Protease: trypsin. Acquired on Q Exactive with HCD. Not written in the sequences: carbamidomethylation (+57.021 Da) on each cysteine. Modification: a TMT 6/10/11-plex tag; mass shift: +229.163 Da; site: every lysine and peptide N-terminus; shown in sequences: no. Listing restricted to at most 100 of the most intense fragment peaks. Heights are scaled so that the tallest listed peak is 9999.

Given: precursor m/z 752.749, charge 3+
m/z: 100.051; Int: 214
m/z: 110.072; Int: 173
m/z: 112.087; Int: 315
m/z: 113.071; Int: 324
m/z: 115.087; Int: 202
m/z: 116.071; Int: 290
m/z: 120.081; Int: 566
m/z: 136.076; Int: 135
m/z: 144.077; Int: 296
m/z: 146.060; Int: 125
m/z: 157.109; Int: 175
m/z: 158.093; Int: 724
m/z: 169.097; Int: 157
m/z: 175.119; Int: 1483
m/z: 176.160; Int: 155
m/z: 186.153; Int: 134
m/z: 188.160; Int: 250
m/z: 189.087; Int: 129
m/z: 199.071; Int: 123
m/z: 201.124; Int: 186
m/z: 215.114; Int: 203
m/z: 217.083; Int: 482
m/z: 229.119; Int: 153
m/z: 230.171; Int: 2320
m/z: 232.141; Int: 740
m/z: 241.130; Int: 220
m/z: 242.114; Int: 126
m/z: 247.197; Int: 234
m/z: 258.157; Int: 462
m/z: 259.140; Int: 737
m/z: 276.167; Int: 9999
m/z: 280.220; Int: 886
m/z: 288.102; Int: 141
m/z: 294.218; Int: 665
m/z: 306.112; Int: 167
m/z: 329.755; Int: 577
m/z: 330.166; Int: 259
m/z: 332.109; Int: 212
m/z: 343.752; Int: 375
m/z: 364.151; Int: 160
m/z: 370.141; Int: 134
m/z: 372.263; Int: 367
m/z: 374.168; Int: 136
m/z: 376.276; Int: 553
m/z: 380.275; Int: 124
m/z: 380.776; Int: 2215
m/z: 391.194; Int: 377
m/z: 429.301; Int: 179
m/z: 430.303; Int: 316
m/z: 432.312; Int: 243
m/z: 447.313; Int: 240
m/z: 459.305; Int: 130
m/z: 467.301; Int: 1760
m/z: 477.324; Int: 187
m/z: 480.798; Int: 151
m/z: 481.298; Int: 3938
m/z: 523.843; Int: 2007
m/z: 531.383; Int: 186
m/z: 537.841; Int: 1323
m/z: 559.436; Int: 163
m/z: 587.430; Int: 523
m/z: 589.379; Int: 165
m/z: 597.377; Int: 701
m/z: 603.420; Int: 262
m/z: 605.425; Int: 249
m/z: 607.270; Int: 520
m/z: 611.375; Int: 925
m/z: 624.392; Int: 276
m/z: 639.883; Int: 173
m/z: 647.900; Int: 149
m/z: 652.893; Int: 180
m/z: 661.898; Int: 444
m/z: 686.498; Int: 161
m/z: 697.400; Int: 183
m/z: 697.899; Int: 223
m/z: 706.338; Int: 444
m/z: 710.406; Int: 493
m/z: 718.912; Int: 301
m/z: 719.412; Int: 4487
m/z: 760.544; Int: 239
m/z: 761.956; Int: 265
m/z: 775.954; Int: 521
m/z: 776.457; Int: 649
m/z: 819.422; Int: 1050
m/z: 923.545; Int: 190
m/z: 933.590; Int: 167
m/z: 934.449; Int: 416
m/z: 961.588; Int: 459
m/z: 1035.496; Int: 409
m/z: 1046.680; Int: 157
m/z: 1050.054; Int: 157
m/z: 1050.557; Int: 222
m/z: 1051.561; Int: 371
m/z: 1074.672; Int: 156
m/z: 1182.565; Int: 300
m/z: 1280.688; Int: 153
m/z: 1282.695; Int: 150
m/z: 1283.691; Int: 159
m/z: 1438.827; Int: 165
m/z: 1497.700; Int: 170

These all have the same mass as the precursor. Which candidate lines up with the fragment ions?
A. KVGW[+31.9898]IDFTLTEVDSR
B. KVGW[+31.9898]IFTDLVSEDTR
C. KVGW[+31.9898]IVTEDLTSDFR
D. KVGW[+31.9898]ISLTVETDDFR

B, which is KVGW[+31.9898]IFTDLVSEDTR.

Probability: 90%
What each peak is: imm(R-NH3) 112.09; imm(F) 120.08; y1-H2O 157.11; y1-NH3 158.09; y1 175.12; internal TD-CO 189.09; internal TD-H2O 199.07; internal DL-CO 201.12; internal TD 217.08; internal DL 229.12; intact tag 230.17; y2-H2O 258.16; y2-NH3 259.14; y2 276.17; b1(2+) 294.22; internal TDL 330.17; internal SED 332.11; b2(2+) 343.75; internal FTD 364.15; b3(2+) 372.26; y3-NH3 374.17; y3 391.19; b4(2+) 481.30; b5(2+) 537.84; a1 559.44; b1 587.43; y5 607.27; b6(2+) 611.38; b7-H2O(2+) 652.89; b7(2+) 661.90; b2 686.50; y6 706.34; b8-H2O(2+) 710.41; b8(2+) 719.41; b9(2+) 775.95; b9(2+) 13C 776.46; y7 819.42; a4 933.59; y8 934.45; b4 961.59; y9 1035.50; a5 1046.68; b5 1074.67; y10 1182.57